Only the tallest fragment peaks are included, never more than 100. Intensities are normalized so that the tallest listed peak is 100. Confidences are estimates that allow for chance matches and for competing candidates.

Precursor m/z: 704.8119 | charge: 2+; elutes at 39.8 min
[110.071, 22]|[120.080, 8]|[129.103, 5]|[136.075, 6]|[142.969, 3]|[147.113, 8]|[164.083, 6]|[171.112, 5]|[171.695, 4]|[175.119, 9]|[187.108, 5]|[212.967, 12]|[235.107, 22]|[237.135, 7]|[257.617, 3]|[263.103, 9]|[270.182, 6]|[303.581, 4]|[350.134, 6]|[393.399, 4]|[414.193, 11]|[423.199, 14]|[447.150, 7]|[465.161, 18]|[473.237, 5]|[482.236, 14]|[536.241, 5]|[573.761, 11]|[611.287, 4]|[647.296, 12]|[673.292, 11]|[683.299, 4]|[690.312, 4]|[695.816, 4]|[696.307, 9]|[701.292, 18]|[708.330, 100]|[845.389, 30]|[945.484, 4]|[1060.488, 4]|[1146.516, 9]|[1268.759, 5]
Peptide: N[Deamidated]FSDVHPEYGSR
Estimated confidence: secure, 99%
Calculated monoisotopic mass: 1407.6055 Da; Error: +2.7 ppm; Matched intensity: 75%; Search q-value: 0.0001; Organism: Bos taurus; Residues the ladder does not order: P7-E8, Y9-S11
Fragment assignments: {"y1 +R": 175.119, "y4 +YGS": 482.236, "y6 +PE": 708.330, "y7 +H": 845.389, "y7 2+": 423.199, "y10 +SDV": 1146.516, "y10 2+": 573.761, "y11 2+ +F": 647.296, "b2 +N[Deamidated]F": 263.103, "b3 +S": 350.134, "b4 +D": 465.161, "b6 +VH": 701.292, "y7-H2O 2+": 414.193, "b4-H2O": 447.150, "a2": 235.107, "a6": 673.292, "int. VH": 237.135, "imm(H)": 110.071, "imm(F)": 120.080, "imm(Y)": 136.075}

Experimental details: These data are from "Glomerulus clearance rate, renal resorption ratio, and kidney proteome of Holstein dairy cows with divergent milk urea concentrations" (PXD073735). Species of origin: Bos taurus. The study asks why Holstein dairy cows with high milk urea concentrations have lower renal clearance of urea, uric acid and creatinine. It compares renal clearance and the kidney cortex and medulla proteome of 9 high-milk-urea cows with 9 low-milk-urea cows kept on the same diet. Digestion: trypsin. MS used: Q Exactive HF.